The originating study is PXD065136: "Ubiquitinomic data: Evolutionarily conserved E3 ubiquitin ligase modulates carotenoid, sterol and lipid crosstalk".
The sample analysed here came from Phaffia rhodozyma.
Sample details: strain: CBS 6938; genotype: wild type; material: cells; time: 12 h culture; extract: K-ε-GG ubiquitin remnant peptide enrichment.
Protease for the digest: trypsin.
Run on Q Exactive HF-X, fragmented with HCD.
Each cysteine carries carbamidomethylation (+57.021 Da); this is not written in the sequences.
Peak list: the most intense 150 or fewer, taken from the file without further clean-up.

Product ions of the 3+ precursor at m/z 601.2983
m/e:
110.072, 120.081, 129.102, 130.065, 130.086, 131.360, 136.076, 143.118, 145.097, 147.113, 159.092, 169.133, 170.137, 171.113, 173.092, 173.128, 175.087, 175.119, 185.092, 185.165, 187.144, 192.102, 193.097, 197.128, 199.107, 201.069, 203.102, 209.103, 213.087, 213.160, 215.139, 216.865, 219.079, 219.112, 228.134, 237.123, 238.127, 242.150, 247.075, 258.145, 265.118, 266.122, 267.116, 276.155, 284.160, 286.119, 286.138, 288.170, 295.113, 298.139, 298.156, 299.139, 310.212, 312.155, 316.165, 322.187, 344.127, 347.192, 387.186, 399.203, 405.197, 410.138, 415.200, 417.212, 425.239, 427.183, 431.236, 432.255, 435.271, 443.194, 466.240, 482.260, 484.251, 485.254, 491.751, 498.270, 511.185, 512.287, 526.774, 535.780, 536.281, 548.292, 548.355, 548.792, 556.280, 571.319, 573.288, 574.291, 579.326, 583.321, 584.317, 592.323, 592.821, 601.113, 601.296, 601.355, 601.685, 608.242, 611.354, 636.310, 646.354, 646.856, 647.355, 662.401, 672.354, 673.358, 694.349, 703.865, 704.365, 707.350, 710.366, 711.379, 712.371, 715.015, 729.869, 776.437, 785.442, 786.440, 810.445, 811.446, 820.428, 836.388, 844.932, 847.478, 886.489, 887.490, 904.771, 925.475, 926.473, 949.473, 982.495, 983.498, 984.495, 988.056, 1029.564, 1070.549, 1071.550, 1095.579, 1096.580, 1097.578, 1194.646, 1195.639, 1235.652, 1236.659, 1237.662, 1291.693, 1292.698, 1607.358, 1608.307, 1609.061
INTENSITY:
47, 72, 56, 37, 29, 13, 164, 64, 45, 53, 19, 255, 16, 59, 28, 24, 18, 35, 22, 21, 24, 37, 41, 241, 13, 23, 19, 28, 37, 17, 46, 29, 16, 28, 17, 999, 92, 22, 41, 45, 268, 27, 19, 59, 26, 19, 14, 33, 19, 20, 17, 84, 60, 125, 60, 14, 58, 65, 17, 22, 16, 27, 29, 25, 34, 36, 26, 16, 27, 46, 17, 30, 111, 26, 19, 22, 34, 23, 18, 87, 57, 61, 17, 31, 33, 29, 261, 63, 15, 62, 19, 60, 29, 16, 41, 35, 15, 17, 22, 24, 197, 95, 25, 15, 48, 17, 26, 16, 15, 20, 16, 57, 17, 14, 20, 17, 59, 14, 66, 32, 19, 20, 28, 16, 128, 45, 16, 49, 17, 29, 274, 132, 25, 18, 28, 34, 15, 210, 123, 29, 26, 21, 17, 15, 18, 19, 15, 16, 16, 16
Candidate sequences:
1) TYMDPVLGDVQVHAEK	99%
Chemical formula: C79H124N20O26S
Calculated mass: 1800.8716 Da
Error: +0.8 ppm
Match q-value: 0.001
Observed mass: 1800.873 Da
Specificity: one end was not made by the enzyme
Order not fixed by the main ion series: T1-Y2
Peaks accounted for:
110.07  immonium H
129.10  y1-H2O+
130.09  y1-NH3+
136.08  immonium Y
143.12  internal LG-CO
147.11  y1+
169.13  internal PV-CO
170.14  internal PV-CO iso1
171.11  internal LG
185.09  internal DP-CO
185.17  internal VL-CO
197.13  internal PV
209.10  internal HA
213.09  internal DP
213.16  internal VL
219.08  internal MD-CO
228.13  internal VQ
237.12  a2+
238.13  a2+ iso1
247.08  internal MD
258.15  y2-H2O+
265.12  b2+
266.12  b2+ iso1
267.12  internal YM-CO
276.16  y2+
286.14  internal LGD
295.11  internal YM
310.21  internal PVL
312.16  internal DPV
344.13  internal MDP
347.19  y3+
410.14  internal YMD
425.24  internal DPVL
443.19  internal MDPV
466.24  y4-H2O+
482.26  internal PVLGD
484.25  y4+
485.25  y4+ iso1
491.75  y9++
511.19  b4+
548.29  y10++
548.79  y10++ iso1
583.32  y5+
601.30  prec+++
608.24  b5+
646.35  y12++
646.86  y12++ iso1
647.36  y12++ iso2
694.35  y6-NH3+
703.87  y13++
704.37  y13++ iso1
711.38  y6+
810.45  y7+
811.45  y7+ iso1
925.48  y8+
926.47  y8+ iso1
982.50  y9+
983.50  y9+ iso1
984.50  y9+ iso2
1095.58  y10+
1096.58  y10+ iso1
1097.58  y10+ iso2
1194.65  y11+
1195.64  y11+ iso1
1291.69  y12+
1292.70  y12+ iso1